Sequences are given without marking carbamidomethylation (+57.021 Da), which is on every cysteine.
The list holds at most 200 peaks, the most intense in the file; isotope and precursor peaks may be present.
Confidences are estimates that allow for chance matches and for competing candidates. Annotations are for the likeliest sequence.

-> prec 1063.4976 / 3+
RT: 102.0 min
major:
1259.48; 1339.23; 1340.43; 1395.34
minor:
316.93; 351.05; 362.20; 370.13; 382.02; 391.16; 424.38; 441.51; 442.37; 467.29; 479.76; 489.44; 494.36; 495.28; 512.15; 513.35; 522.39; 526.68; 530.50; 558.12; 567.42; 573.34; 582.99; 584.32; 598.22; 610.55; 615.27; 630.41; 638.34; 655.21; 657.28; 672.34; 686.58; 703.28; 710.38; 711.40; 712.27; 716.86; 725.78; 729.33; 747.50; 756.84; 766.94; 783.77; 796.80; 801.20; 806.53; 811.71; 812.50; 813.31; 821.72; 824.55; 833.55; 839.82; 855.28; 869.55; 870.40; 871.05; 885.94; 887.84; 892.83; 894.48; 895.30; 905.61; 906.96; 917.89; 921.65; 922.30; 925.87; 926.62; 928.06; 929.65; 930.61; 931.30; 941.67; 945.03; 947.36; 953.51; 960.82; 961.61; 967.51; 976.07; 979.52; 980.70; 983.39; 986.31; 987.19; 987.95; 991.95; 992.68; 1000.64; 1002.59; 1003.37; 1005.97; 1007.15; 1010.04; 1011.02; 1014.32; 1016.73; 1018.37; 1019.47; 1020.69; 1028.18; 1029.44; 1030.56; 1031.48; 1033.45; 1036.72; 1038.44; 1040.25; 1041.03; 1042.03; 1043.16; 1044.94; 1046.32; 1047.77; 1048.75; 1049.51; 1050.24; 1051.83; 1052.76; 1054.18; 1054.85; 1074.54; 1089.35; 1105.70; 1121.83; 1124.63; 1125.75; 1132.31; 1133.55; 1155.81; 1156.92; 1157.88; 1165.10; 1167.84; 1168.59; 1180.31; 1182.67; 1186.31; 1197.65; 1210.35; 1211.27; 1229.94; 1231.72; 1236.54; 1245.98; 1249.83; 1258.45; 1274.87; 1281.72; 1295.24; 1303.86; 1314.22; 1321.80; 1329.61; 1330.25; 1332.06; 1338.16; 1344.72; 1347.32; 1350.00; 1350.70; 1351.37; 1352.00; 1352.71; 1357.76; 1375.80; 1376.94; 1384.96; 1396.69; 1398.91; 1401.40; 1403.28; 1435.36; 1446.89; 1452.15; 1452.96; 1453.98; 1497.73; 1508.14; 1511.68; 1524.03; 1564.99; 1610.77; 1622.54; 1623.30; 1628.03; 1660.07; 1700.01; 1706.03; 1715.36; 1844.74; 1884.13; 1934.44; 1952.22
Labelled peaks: nothing assigned
Top hit: none found
Measured neutral mass: 3187.471 Da

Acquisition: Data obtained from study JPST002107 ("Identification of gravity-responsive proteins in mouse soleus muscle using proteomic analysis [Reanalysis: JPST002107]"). The sample is from Mus musculus. Digestion: trypsin. How were the spectra acquired? On LTQ Orbitrap Elite, using CID. Fragment masses are of low resolution, good to about 0.5 m/z.